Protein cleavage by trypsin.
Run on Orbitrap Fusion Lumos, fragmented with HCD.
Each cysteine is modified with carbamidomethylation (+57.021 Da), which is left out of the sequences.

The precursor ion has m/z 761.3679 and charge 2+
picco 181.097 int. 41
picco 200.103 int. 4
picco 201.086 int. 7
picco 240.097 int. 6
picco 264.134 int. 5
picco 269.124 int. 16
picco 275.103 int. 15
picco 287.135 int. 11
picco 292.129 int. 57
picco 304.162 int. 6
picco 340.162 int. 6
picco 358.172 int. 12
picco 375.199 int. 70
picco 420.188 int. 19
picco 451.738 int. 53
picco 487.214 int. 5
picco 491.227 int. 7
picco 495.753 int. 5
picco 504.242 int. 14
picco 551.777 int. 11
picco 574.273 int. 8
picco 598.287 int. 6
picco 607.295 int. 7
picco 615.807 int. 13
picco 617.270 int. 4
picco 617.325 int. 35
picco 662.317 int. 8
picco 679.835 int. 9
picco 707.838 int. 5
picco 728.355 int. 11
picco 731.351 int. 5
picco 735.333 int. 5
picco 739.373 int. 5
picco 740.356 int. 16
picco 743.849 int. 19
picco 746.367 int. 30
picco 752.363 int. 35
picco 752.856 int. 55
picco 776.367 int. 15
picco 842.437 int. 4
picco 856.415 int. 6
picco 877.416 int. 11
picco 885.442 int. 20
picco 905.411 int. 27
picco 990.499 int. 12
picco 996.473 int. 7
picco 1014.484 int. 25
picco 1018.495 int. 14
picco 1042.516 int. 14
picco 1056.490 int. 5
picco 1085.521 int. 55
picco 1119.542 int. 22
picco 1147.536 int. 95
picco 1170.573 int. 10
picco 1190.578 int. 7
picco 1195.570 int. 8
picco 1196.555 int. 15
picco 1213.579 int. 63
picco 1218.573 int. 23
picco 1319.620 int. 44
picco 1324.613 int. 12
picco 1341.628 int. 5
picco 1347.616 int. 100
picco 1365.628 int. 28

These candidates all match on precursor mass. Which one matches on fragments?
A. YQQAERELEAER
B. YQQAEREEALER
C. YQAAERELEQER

Candidate A, YQQAERELEAER. Count the b and y ions that match: 19 for A, 14 for B and 6 for C.

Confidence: 99%
What each peak is: 304.162 [y2], 375.199 [y3], 504.242 [y4], 617.325 [y5], 746.367 [y6], 451.738 [y7 2+], 551.777 [y9 2+], 615.807 [y10 2+], 679.835 [y11 2+], 292.129 [b2], 420.188 [b3], 491.227 [b4], 776.367 [b6], 905.411 [b7], 1018.495 [b8], 1147.536 [b9], 574.273 [b9 2+], 1218.573 [b10], 1347.616 [b11], 287.135 [y2-NH3], 358.172 [y3-NH3], 487.214 [y4-NH3], 728.355 [y6-H2O], 885.442 [y7-NH3], 1014.484 [y8-NH3], 1085.521 [y9-NH3], 1213.579 [y10-NH3], 607.295 [y10-NH3 2+], 1341.628 [y11-NH3], 275.103 [b2-NH3], 264.134 [a2], 877.416 [a7], 990.499 [a8], 1119.542 [a9], 1190.578 [a10], 1319.620 [a11], 752.363 [precursor-H2O 2+], 752.856 [precursor-NH3 2+], 200.103 [int QA], 201.086 [int AE]